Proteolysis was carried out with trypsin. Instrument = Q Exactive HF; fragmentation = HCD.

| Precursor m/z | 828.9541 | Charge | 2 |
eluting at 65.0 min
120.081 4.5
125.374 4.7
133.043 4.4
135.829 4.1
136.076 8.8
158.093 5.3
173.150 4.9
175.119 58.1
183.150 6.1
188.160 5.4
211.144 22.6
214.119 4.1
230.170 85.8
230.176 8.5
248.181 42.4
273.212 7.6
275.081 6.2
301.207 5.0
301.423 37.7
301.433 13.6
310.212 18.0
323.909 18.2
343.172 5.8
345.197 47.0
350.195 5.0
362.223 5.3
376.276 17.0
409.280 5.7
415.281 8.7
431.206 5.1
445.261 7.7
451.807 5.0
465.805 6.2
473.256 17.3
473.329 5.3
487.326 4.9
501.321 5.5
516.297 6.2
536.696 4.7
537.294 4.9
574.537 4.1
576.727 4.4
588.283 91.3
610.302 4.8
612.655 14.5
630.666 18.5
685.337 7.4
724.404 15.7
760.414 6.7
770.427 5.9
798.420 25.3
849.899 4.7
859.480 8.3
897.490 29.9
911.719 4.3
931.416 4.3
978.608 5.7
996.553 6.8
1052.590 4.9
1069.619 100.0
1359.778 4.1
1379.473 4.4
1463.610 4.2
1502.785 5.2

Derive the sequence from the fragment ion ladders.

Precursor m/z 828.9541 at 2+ works out to 1655.894 Da neutral mass.

y series, C-terminal end first, starting from the mass of water plus a proton (19.018):
y1 175.119: +156.101 = R
y 760.414: +585.295 = unidentified residues
y 859.480: +99.066 = V
y 1069.619: +210.139 = a gap that could be L/I + P
From the last y ion up to MH+: 587.28 = unidentified residues

b series read N-terminus first; origin at a proton (1.007):
b1 345.197: +344.190 = D with the terminal +229.16
b2 473.256: +128.059 = Q
b3 588.283: +115.027 = D
b4 685.337: +97.054 = P
b5 798.420: +113.083 = L/I
b6 897.490: +99.070 = V
b7 996.553: +99.063 = V

b 996.553 plus y 175.119 differs from the neutral mass plus two protons by 486.24 = unidentified residues

These singly charged ions give only part of the sequence: [TMT6plex]-DQDPLVV{486.24}R. Mass does not tell L from I, so L stands for either.

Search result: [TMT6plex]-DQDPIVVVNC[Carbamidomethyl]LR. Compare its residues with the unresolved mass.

The gap of 486.24 is VNC[Carbamidomethyl]L, calculated 486.226.
Calculated mass 1655.887 Da; observed 1655.894 Da.

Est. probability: 99%
Interpreted peaks: 133.043 immonium C(cam), 158.093 y1-NH3, 175.119 y1, 183.150 int PI-CO, 211.144 int PI, 214.119 int VN, 230.170 whole tag, 275.081 int NC[Carbamidomethyl], 310.212 int PIV, 345.197 b1, 409.280 int PIVV, 431.206 y3-NH3, 445.261 a2, 473.256 b2, 588.283 b3, 685.337 b4, 760.414 y6, 770.427 a5, 798.420 b5, 859.480 y7, 897.490 b6, 996.553 b7, 1052.590 y9-NH3, 1069.619 y9